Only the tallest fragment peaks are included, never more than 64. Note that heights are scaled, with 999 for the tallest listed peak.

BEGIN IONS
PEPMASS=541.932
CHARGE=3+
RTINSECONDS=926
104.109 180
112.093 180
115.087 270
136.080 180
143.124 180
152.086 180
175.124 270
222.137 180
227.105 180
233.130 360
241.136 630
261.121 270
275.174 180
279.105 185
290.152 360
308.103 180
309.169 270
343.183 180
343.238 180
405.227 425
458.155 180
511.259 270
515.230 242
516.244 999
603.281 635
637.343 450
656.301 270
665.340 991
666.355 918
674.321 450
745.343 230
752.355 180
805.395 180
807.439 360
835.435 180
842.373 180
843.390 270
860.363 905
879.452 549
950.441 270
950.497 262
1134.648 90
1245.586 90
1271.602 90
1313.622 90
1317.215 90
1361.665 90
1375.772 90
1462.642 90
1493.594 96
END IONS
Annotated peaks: 516.244 (y4); 603.281 (y5 +S); 674.321 (y6 +A); 745.343 (y7 +A); 860.363 (y8 +D); 405.227 (b3 +TRF); 665.340 (b5 +PY); 879.452 (b7 +VD); 511.259 (b9 2+ +AA); 656.301 (y6-H2O); 842.373 (y8-H2O)
ID: TRFPYVDAASPEDR
Confidence: 99%
Share of listed intensity explained: 40% | Cleavages seen: 7 of 13 | Observed mass: 1622.774 Da | Order not fixed by the main ion series: T1-F3, P4-Y5, P11-R14

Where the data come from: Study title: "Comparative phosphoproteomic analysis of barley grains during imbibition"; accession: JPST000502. Conditions of this sample: organism: Hordeum vulgare; strain: Golden Promise; material: embryo; extract: phosphopeptide enrichment (HAMMOC, titania). For digestion, trypsin was used. MS used: TripleTOF 5600.